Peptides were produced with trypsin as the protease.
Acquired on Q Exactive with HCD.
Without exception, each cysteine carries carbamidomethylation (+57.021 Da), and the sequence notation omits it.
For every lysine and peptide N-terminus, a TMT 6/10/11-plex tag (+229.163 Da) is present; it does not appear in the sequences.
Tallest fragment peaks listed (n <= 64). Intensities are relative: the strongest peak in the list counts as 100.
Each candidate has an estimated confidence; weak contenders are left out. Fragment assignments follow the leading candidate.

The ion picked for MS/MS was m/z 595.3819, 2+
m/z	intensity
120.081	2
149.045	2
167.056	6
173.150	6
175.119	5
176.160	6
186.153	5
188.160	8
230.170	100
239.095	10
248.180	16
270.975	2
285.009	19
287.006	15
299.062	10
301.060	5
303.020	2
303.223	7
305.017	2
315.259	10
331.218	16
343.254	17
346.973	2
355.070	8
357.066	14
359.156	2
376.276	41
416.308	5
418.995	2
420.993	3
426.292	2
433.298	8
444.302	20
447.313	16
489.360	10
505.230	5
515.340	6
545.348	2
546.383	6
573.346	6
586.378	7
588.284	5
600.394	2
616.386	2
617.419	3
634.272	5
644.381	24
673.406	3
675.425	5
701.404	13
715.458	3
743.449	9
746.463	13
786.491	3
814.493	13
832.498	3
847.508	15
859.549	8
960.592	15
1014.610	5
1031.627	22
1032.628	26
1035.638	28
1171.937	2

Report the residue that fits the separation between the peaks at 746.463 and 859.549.
Spacing 113.086 -> leucine or isoleucine (L/I), residue mass 113.084.

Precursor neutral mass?
It comes to 1188.749 Da, via (m/z − 1.00728) × 2.

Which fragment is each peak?
cleaved tag: 230.170
a1: 303.223
b1: 331.218
y1: 376.276
a2: 416.308
b2-18: 426.292
b2: 444.302
y2: 447.313
b3: 515.340
y3: 546.383
prec-18^2: 586.378
a4: 616.386
b4: 644.381
y4: 675.425
a5: 715.458
b5: 743.449
y5: 746.463
a6: 786.491
b6: 814.493
y6: 859.549

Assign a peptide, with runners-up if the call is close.
TLAEVAK
P(correct): 0.99
Could also be: none

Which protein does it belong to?
Inositol 1,4,5-trisphosphate-gated calcium channel ITPR2 (ITPR2, Q14571), residues 1539 to 1545.

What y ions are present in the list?
y1, y2, y3, y4, y5 and y6.